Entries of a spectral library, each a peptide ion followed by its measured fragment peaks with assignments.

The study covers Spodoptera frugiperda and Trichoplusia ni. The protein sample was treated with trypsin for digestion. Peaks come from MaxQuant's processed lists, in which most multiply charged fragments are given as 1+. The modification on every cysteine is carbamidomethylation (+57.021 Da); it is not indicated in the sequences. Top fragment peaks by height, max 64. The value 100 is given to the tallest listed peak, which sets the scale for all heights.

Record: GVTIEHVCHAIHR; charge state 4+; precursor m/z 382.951
110.0716 43 imm(H)
129.1023 100 a2
130.0863 5
136.0757 7
141.0659 2
142.1226 5
143.1177 4
147.1127 5
156.0768 2
157.0972 12 b2
158.0909 2 y1-NH3
166.0611 4
169.1335 5
173.1285 4
175.1190 30 y1
183.0554 2
183.1127 2
186.0875 2
187.1441 77 int. TI-CO
197.1283 3 int. TI-H2O
209.1396 9 int. HV-CO
215.1389 10 int. TI
221.1033 9
235.1189 5
237.1347 6 int. HV
239.1141 3 int. EH-CO
249.0981 18 int. EH-H2O
252.1459 2
254.1463 2
267.1085 20 int. EH
272.1716 5
288.1447 2
295.1508 3 y2-NH3
298.0965 2 int. CH
312.1777 15 y2
348.1671 6 int. EHV-H2O
366.1769 8 int. EHV
369.1330 2 int. CHA
380.1942 2 int. IEH
425.2598 15 y3
496.3026 19 y4
506.2297 2
515.2605 15 y8++
529.3331 3
616.3890 2
617.2579 3
633.3575 20 y5
645.2544 2
659.3246 7
666.3941 6
740.3345 2
763.4468 2
776.3561 5 y6-NH3
793.3878 30 y6
793.3972 6
831.3898 4
849.3972 3
849.4032 5
892.4551 27 y7
917.4782 3
1029.5157 7 y8
1140.5464 24 y9-H2O
1158.5590 14 y9
1271.6443 2 y10
Confidence in the match: confident, 99%

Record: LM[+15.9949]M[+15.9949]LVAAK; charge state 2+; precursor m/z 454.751
110.0716 30
120.0810 37
129.1024 89 y1-H2O
130.0864 65 y1-NH3
136.0758 81
143.1179 26
147.1128 86 y1
155.0815 8
157.1336 7
165.0692 16
169.1336 21
171.1129 10
173.0923 15
175.1190 21
180.1020 100
183.1492 13
185.1651 7
187.1441 7
192.1016 7
197.1285 31 b2-CH4SO
201.0869 12
211.1439 9
215.1390 9
218.1500 29 y2
233.1317 9 a2
234.1456 9
240.1340 8
244.1655 8
249.1597 17
258.1448 25
261.1268 36 b2
276.1544 19
289.1868 41 y3
295.0779 10
296.1959 8
308.0733 8
344.1633 13 b3-CH4SO
356.2040 9
360.1949 16 int. M[+15.9949]LV
385.1539 7
388.2552 23 y4
408.1617 20 b3
423.7220 11
427.2777 17
447.2315 7
458.2684 7
466.2517 20
501.3401 17 y5
502.3286 9
584.2904 16
584.3745 38 y6-CH4SO
603.3723 10
642.3947 15
648.3767 21 y6
667.4139 36
694.3631 11
697.3763 8
731.4119 38 y7-CH4SO
777.4698 14
780.4979 19
795.4104 18 y7
797.4039 9
844.4960 12
850.4475 7
Confidence in the match: confident, 99%

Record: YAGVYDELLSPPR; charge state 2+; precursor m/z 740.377
110.0716 39
120.0810 32
129.1024 41 int. GV-CO
130.0862 10
133.0431 6
136.0758 100 imm(Y)
143.1179 11
147.1128 17
157.0972 6 int. GV
158.0921 6 y1-NH3
169.1336 7
171.1127 7
173.1286 20 int. LS-CO
174.0550 10
175.1190 45 y1
183.0557 10
183.1129 17 int. LS-H2O
185.0924 6 int. SP
185.1650 6
186.1234 6
187.1440 10
201.1235 46 int. LS
207.1128 49 a2
211.1065 7
211.1437 6
215.1391 10 int. EL-CO
228.1339 10 int. AGV
229.1179 13
230.1127 6
233.1648 6
235.1077 45 b2
243.1344 7 int. EL
244.0934 7
244.1657 10
261.1594 8
262.0856 7
280.1297 11
288.2032 33
292.1296 60 b3
298.1393 23
341.2185 19
352.1979 21 y3-NH3
358.1600 8 int. DEL
363.2037 29 a4
369.2240 42 y3
391.2000 7 b4
456.2576 31 y4
513.3512 9
569.3409 20 y5
680.3361 13
682.4282 18 y6
793.4337 7
811.4705 34 y7
850.4464 14
876.4598 6
926.4943 35 y8
964.4865 14
1034.4894 7
1051.5161 41
1089.5577 83 y9
1119.5463 9
1245.6483 34 y11
1251.6375 15
1316.6841 6 y12
Confidence in the match: confident, 99%